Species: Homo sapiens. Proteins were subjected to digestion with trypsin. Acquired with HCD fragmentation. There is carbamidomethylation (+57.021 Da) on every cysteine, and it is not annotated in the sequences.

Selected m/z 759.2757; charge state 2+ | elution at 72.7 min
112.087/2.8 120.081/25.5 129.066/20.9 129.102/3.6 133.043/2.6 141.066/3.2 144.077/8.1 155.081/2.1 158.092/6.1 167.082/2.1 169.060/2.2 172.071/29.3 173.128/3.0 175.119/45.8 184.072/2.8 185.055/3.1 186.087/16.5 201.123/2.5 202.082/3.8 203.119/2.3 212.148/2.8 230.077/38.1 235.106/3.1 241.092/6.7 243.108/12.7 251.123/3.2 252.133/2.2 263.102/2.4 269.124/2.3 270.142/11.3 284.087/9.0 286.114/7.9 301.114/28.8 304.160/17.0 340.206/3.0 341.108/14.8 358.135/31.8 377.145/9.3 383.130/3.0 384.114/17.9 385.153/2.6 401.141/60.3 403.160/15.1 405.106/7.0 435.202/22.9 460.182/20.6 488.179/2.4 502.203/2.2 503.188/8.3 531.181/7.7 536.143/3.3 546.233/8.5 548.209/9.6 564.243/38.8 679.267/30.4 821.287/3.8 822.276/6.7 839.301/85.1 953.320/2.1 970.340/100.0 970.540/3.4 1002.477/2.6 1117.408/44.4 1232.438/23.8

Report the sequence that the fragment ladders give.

At charge 2+, a precursor m/z of 759.2757 gives a neutral mass of 1516.537 Da.

Starting from water plus a proton (19.018), the y series reads from the C-terminus:
y1 175.119: +156.101 = R
y2 304.160: +129.041 = E
y3 435.202: +131.042 = M
y4 564.243: +129.041 = E
y5 679.267: +115.024 = D
y6 839.301: +160.034 = C(+57.02)
y7 970.340: +131.039 = M
y8 1117.408: +147.068 = F
y9 1232.438: +115.030 = D
MH+ minus the last y ion: 285.11 = an unassigned stretch

b series (read from the N-terminus; start 1.007, a proton):
b2 172.071: +171.064 = possibly G + N (order not shown)
b3 286.114: +114.043 = N
b4 401.141: +115.027 = D
b5 548.209: +147.068 = F

Sequence with mass gaps: {171.064}NDFMCDEMER.

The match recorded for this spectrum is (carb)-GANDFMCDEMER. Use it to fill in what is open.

The gap of 171.064 is (carb)-GA, calculated 171.064.
Peptide mass: 1516.538 Da (calculated).

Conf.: confident, 99%
Peaks accounted for:
112.087	immonium R-NH3
120.081	immonium F
133.043	immonium C(cam)
144.077	a(2)
158.092	y(1)-NH3
172.071	b(2)
175.119	y(1)
186.087	int AN
202.082	int ND-CO
230.077	int ND
235.106	int DF-CO
263.102	int DF
286.114	b(3)
301.114	int AND
304.160	y(2)
377.145	int NDF
383.130	b(4)-H2O
384.114	b(4)-NH3
401.141	b(4)
405.106	int CDE
435.202	y(3)
531.181	b(5)-NH3
536.143	int MCDE
546.233	y(4)-H2O
548.209	b(5)
564.243	y(4)
679.267	y(5)
822.276	y(6)-NH3
839.301	y(6)
953.320	y(7)-NH3
970.340	y(7)
1117.408	y(8)
1232.438	y(9)